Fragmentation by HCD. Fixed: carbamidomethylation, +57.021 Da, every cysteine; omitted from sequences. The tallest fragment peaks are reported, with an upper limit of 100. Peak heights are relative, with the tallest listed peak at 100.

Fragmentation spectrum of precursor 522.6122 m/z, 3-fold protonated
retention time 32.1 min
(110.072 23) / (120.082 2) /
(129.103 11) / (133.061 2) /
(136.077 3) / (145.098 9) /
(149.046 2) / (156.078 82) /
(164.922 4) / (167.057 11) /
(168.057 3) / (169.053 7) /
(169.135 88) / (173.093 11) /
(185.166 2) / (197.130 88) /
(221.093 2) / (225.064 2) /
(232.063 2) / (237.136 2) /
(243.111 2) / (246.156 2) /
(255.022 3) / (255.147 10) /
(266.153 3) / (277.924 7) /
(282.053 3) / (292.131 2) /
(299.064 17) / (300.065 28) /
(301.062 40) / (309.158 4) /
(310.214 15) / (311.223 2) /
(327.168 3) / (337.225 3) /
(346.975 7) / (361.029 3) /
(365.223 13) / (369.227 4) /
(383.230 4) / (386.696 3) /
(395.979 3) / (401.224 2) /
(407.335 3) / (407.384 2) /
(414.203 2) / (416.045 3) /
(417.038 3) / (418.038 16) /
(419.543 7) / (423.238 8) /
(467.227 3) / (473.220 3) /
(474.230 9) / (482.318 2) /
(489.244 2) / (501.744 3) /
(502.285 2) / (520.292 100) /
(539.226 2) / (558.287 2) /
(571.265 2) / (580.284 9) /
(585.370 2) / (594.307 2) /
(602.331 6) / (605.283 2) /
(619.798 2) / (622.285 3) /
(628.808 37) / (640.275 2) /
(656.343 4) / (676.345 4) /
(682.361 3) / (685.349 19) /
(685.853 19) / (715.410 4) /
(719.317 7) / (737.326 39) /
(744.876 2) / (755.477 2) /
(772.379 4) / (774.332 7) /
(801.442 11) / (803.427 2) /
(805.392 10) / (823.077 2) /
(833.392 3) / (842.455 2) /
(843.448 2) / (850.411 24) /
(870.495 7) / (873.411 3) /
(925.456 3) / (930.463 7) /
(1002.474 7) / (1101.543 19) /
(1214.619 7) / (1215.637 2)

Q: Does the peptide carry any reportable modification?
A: No reportable modification.

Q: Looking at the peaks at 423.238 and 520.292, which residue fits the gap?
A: The difference is 97.054, which corresponds to proline (P), residue mass 97.053.

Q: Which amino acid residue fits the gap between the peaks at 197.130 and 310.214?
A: The gap equals 113.084 and corresponds to leucine or isoleucine (L/I), which has a residue mass of 113.084.

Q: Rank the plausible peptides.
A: PVLPTQSAHDPPAVH [very high]

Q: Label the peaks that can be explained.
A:
- immonium H, 110.072
- y_1, 156.078
- a_2, 169.135
- b_2, 197.130
- y_2-H2O, 237.136
- y_2, 255.147
- int PPA, 266.153
- y_6-H2O++, 309.158
- b_3, 310.214
- int PTQ, 327.168
- int PPAV, 365.223
- y_7++, 386.696
- int PTQS, 414.203
- y_12+++, 419.543
- y_4, 423.238
- y_5, 520.292
- y_11++, 580.284
- y_12-H2O++, 619.798
- y_12++, 628.808
- b_13++, 656.343
- y_13-H2O++, 676.345
- y_13++, 685.349
- y_13++ iso1, 685.853
- y_7, 772.379